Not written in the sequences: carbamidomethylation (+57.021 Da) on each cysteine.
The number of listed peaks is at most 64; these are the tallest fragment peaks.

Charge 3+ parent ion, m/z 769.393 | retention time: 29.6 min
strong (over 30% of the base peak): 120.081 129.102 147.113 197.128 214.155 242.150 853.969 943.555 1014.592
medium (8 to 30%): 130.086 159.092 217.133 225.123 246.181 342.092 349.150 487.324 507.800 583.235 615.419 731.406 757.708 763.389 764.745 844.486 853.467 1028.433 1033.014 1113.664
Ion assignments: y1 +K = 147.113 | y2 +V = 246.181 | y5 +GAI = 487.324 | y6 +K = 615.419 | y8 +ND = 844.486 | y9 +V = 943.555 | y10 +A = 1014.592 | y10(2+) = 507.800 | y11 +V = 1113.664 | y14(2+) +SNF = 731.406 | y16(2+) +PF = 853.467 | y19(2+) +EDD = 1033.014 | b2 +QL = 242.150 | y1-18 = 129.102 | y1-17 = 130.086 | b2-17 = 225.123 | b5-18 = 583.235 | b9-18 = 1028.433 | a2 = 214.155 | precursor-18(3+) = 763.389 | int. FSN = 349.150 | imm F = 120.081
Leading candidate: QLEDDPFSNFVAVNDKGAIVK (99%)
Modifications: none; Molecular formula: C103H160N26O34; Monoisotopic mass: 2305.1590 Da; Intensity explained: 72%; Cleavages seen: 11 of 20; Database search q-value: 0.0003

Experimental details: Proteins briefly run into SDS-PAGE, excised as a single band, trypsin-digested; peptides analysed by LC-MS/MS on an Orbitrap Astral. The sample: material: biological traces on historical clothing; extract: SDS-PAGE single band, trypsin digest. Enzyme: trypsin. The instrument was Orbitrap Astral.